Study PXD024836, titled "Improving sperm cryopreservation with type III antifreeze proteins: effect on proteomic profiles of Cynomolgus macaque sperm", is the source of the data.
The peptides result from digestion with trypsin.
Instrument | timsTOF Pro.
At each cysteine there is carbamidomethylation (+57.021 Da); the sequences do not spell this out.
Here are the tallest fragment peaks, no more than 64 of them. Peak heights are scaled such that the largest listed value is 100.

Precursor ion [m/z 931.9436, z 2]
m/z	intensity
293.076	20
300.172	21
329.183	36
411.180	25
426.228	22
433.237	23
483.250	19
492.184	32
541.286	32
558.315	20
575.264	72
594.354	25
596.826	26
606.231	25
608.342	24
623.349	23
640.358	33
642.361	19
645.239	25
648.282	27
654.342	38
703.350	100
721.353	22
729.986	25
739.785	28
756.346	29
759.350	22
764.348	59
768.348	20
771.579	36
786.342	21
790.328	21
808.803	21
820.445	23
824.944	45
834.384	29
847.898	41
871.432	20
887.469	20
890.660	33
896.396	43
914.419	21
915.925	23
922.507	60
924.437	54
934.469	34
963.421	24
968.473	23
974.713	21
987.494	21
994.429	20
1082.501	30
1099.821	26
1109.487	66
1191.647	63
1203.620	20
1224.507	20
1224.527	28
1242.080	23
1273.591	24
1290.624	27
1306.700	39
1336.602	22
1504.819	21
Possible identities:
#1 VEVAQLNDVMDTMLER - high, 90%
PTMs: none | Theoretical neutral mass: 1861.8914 Da | Precursor error: -10.1 ppm | Cleavages seen: 5 of 15
Explained peaks: 764.35: y6 | 1109.49: y9 | 1336.60: y11 | 768.35: y13++ | 640.36: b6 | 759.35: y13-H2O++ | 1082.50: b10-NH3